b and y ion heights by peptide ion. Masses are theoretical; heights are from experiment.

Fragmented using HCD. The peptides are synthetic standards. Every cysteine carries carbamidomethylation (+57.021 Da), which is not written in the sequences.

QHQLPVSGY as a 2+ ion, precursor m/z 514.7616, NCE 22
{182.081, 1000} "y1"
{239.103, 731} "y2"
{266.125, 38} "b2"
{302.664, 96} "b5++"
{326.135, 750} "y3"
{352.198, 58} "b6++"
{394.183, 77} "b3"
{395.714, 96} "b7++"
{424.225, 173} "b8++"
{425.203, 58} "y4"
{507.267, 615} "b4"
{522.256, 615} "y5"
{703.389, 789} "b6"
{790.421, 365} "b7"
{847.442, 442} "b8"

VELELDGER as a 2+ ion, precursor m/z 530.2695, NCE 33
{175.119, 110} "y1"
{229.118, 800} "b2"
{304.162, 10} "y2"
{342.202, 140} "b3"
{361.183, 370} "y3"
{416.214, 20} "y7++"
{471.245, 50} "b4"
{476.210, 240} "y4"
{589.294, 500} "y5"
{718.337, 500} "y6"
{831.421, 1000} "y7"
{960.463, 230} "y8"

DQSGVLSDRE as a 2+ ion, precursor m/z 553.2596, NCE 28
{148.060, 140} "y1"
{244.093, 670} "b2"
{304.162, 50} "y2"
{331.125, 160} "b3"
{388.146, 90} "b4"
{419.188, 80} "y3"
{431.717, 20} "y8++"
{479.733, 10} "b9++"
{487.215, 160} "b5"
{495.746, 20} "y9++"
{506.221, 420} "y4"
{600.299, 60} "b6"
{619.305, 860} "y5"
{687.331, 60} "b7"
{718.373, 130} "y6"
{775.394, 440} "y7"
{862.427, 1000} "y8"

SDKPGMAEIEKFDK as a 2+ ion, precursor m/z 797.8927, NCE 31
{147.113, 120} "y1"
{203.066, 20} "b2"
{262.140, 200} "y2"
{331.161, 90} "b3"
{409.208, 160} "y3"
{428.214, 50} "b4"
{485.235, 30} "b5"
{537.303, 150} "y4"
{555.779, 10} "y9++"
{584.289, 20} "y10++"
{616.276, 80} "b6"
{632.816, 320} "y11++"
{666.346, 110} "y5"
{667.326, 50} "b12++"
{687.313, 20} "b7"
{696.863, 370} "y12++"
{724.840, 120} "b13++"
{754.377, 30} "y13++"
{779.430, 90} "y6"
{816.356, 40} "b8"
{908.472, 90} "y7"
{929.440, 40} "b9"
{979.509, 180} "y8"
{1058.482, 60} "b10"
{1110.550, 80} "y9"
{1167.571, 160} "y10"
{1186.577, 60} "b11"
{1264.624, 1000} "y11"
{1333.646, 30} "b12"
{1448.673, 20} "b13"

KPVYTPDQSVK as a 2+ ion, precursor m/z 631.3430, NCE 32
{147.113, 220} "y1"
{226.155, 230} "b2"
{246.181, 100} "y2"
{325.223, 210} "b3"
{333.213, 120} "y3"
{461.272, 240} "y4"
{488.287, 140} "b4"
{558.290, 60} "b10++"
{567.295, 450} "y10++"
{576.299, 50} "y5"
{589.334, 180} "b5"
{673.352, 810} "y6"
{774.399, 460} "y7"
{801.414, 210} "b7"
{929.473, 60} "b8"
{937.463, 1000} "y8"
{1016.505, 160} "b9"
{1036.531, 500} "y9"
{1115.573, 160} "b10"
{1133.584, 770} "y10"

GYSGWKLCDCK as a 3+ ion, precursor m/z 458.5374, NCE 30
{147.113, 150} "y1"
{221.092, 240} "b2"
{307.143, 850} "y2"
{412.194, 140} "y6++"
{422.170, 110} "y3"
{505.233, 160} "y7++"
{533.744, 250} "y8++"
{577.260, 1000} "y9++"
{582.201, 270} "y4"
{695.285, 570} "y5"
{823.380, 290} "y6"
{1009.459, 20} "y7"
{1066.481, 10} "y8"

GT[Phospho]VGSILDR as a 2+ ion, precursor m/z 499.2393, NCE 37
{175.119, 220} "y1"
{290.146, 40} "y2"
{403.230, 130} "y3"
{516.314, 100} "y4"
{603.346, 160} "y5"
{660.367, 1000} "y6"
{759.436, 90} "y7"

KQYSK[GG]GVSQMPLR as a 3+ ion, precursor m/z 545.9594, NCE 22
{175.119, 60} "y1"
{193.132, 30} "y3++"
{257.161, 30} "b2"
{258.652, 30} "y4++"
{322.681, 40} "y5++"
{366.197, 250} "y6++"
{375.201, 70} "b5++"
{385.256, 470} "y3"
{403.711, 70} "b6++"
{415.731, 20} "y7++"
{420.224, 130} "b3"
{444.242, 100} "y8++"
{453.246, 480} "b7++"
{496.762, 220} "b8++"
{507.256, 70} "b4"
{516.296, 450} "y4"
{560.791, 210} "b9++"
{565.311, 80} "y9++"
{608.827, 70} "y10++"
{626.311, 280} "b10++"
{644.355, 370} "y5"
{690.359, 140} "y11++"
{731.387, 1000} "y6"
{749.394, 80} "b5"
{754.388, 160} "y12++"
{806.416, 80} "b6"
{830.455, 60} "y7"
{887.477, 170} "y8"
{905.484, 210} "b7"
{992.516, 50} "b8"

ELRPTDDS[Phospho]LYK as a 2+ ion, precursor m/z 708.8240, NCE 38
{147.113, 1000} "y1"
{243.134, 40} "b2"
{310.176, 570} "y2"
{353.146, 50} "y5++"
{399.235, 390} "b3"
{597.336, 60} "b5"
{712.362, 590} "b6"
{827.389, 430} "b7"

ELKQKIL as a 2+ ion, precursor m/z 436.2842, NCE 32
{132.102, 1000} "y1"
{245.186, 281} "y2"
{315.221, 360} "y5++"
{370.737, 281} "b6++"
{373.281, 270} "y3"
{499.287, 416} "b4"
{627.382, 259} "b5"
{629.434, 483} "y5"

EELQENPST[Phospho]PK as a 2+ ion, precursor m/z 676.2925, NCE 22
{244.166, 200} "y2"
{259.092, 350} "b2"
{372.177, 140} "b3"
{425.180, 90} "y3"
{490.708, 190} "y8++"
{500.235, 100} "b4"
{512.212, 60} "y4"
{547.250, 630} "y9++"
{609.264, 1000} "y5"
{629.278, 120} "b5"
{723.307, 650} "y6"
{743.321, 130} "b6"
{852.350, 370} "y7"
{980.408, 140} "y8"
{1093.493, 300} "y9"

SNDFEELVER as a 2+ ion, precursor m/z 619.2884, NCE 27
{175.119, 150} "y1"
{202.082, 540} "b2"
{304.162, 290} "y2"
{317.109, 680} "b3"
{403.230, 360} "y3"
{461.237, 20} "y7++"
{464.178, 80} "b4"
{516.314, 390} "y4"
{518.751, 10} "y8++"
{575.772, 20} "y9++"
{593.220, 50} "b5"
{645.357, 690} "y5"
{722.263, 30} "b6"
{774.399, 1000} "y6"
{835.347, 30} "b7"
{921.468, 580} "y7"
{1036.495, 710} "y8"